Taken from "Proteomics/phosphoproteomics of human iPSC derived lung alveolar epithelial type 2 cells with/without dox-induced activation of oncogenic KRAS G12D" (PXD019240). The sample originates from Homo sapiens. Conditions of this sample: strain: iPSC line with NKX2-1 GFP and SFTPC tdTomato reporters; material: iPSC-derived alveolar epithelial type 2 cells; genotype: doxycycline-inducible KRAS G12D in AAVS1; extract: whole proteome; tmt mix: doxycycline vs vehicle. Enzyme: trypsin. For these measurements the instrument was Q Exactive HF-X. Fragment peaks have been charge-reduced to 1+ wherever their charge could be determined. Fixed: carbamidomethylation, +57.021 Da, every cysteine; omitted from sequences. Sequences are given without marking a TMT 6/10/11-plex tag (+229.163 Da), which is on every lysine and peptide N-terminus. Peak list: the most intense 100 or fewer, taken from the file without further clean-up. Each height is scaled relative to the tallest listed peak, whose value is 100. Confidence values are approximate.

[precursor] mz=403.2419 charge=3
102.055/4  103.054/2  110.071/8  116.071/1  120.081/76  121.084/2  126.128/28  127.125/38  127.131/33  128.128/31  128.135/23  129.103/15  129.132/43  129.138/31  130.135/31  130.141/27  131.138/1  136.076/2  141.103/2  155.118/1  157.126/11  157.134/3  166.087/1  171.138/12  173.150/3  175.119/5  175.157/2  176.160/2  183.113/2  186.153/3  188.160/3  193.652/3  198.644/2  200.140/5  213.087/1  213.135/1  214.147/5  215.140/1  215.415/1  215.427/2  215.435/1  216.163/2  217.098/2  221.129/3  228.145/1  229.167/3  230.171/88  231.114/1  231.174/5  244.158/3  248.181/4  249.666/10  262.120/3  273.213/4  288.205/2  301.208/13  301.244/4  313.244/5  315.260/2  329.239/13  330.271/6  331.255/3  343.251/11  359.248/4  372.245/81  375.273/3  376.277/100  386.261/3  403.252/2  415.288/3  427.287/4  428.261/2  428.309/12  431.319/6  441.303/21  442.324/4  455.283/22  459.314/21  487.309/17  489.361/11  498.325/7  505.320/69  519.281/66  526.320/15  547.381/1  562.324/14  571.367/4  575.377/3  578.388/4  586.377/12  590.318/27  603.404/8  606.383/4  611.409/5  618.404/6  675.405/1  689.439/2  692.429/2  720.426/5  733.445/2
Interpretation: AAM[Oxidation]ALEK
ID confidence: 0.99
Mods: oxidation on M3
Precursor mass error: -0.8 ppm
Matched intensity: 67%
Bonds covered: 6 of 6
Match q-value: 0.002
From protein: Ferritin light chain (FTL, P02792)
Taxon: Homo sapiens
Peak assignments:
- y1 +K, 376.277
- y2 +E, 505.320
- y3 +L, 618.404
- y4 +A, 689.439
- b1 +A, 301.208
- b2 +A, 372.245
- b3 +M[Oxidation], 519.281
- b4 +A, 590.318
- y1-17, 359.248
- y2-18, 487.309
- y2-18^2, 244.158
- b3-64, 455.283
- b4-64, 526.320
- a1, 273.213
- a4, 562.324
- imm E, 102.055
- whole tag, 230.171
- reporter ion, 126.128
- reporter ion, 127.125
- reporter ion, 127.131
- reporter ion, 128.128
- reporter ion, 128.135
- reporter ion, 129.132
- reporter ion, 129.138
- reporter ion, 130.135
- reporter ion, 130.141
- reporter ion, 131.138
- whole tag M+1, 231.174